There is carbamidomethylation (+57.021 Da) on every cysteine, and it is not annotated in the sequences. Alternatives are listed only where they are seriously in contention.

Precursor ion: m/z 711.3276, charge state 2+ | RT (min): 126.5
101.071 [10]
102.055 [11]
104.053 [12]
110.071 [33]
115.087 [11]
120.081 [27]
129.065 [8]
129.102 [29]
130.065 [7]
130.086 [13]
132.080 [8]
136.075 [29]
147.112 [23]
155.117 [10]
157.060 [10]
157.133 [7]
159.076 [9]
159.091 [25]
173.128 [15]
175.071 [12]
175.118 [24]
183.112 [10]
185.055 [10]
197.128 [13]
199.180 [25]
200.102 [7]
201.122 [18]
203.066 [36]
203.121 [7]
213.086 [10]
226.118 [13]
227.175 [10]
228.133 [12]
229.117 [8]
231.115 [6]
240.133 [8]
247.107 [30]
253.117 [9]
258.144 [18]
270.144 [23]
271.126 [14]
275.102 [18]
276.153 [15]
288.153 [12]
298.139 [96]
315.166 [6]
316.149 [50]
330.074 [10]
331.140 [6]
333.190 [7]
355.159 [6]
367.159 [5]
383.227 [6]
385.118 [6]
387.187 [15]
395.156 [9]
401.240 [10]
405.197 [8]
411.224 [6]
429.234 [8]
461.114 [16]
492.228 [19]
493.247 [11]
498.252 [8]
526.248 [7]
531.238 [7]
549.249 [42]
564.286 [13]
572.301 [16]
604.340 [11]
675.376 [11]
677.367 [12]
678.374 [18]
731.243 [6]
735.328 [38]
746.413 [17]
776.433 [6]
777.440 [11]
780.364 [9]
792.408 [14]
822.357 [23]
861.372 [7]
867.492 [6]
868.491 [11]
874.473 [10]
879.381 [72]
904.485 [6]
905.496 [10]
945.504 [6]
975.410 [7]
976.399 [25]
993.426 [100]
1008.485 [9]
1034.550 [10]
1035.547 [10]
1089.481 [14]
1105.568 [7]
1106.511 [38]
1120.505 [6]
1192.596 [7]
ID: N[+0.9840]SLLNGSWGSEEK
Confidence in the match: high
Modifications: deamidation on N1; Matched intensity: 56%; Protein's organism: Homo sapiens; Observed mass: 1420.641 Da; Order taken from the database: N1-S2
Fragment assignments:
102.055	imm(E)
129.102	y1-H2O
130.086	y1-NH3
147.112	y1
159.091	imm(W)
173.128	SL-CO internal
175.071	a2
183.112	SL-H2O internal
185.055	b2-H2O
199.180	LL-CO internal
201.122	SL internal
203.066	b2
227.175	LL internal
228.133	LN internal
258.144	y2-H2O
276.153	y2
288.153	a3
298.139	b3-H2O
316.149	b3
331.140	GSW internal
387.187	y3-H2O
401.240	a4
405.197	y3
411.224	b4-H2O
429.234	b4
492.228	y4
526.248	b5-NH3
531.238	y5-H2O
549.249	y5
735.328	y6
822.357	y7
861.372	y8-H2O
879.381	y8
975.410	y9-H2O
976.399	y9-NH3
993.426	y9
1089.481	y10-NH3
1106.511	y10

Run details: In terms of species, the sample is from Homo sapiens. Sample details: material: colon mucosa biopsy; clinical group: rheumatoid arthritis, gastrointestinal healthy; method: label-free LC-MS/MS, Q Exactive Plus, positive DDA. The digestion used trypsin. MS2 fragmentation method: HCD.